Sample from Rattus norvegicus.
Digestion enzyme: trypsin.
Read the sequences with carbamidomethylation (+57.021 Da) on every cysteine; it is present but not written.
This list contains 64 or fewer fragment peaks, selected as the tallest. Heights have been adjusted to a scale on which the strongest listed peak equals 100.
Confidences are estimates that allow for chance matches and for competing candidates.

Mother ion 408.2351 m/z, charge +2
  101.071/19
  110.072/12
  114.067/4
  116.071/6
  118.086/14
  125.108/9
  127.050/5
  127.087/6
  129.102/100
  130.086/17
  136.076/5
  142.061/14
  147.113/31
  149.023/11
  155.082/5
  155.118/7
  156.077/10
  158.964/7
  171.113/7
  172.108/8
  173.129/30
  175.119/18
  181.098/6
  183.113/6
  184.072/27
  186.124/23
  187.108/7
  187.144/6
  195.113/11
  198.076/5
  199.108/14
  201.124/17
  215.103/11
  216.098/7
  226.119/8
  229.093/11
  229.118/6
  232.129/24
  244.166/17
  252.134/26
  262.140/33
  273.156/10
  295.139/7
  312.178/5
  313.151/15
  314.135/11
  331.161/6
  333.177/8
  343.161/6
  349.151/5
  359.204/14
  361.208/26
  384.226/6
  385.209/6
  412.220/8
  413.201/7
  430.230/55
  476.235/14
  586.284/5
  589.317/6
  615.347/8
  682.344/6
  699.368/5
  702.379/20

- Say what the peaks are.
  y1 +V (118.086) | y2 +N (232.129) | y3 +T (333.177) | y4 +P (430.230) | y6 +GK (615.347) | y7 +S (702.379) | b2 +LS (201.124) | y2-NH3 (215.103) | y4-H2O (412.220) | y4-NH3 (413.201) | b2-H2O (183.113) | a2 (173.129) | internal SGK (273.156) | internal PTN-H2O (295.139) | internal PTN (313.151) | internal GKPT (384.226)

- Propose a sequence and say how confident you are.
  LSGKPTNV
Reliability: 99%

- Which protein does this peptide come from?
  BWK3 (Q5VLR6), residues 461 to 468 (not unique: other genes encoding it, 2).

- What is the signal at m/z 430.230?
  Peak m/z 430.230 -> y4: the last 4 residues (PTNV), charge 1+.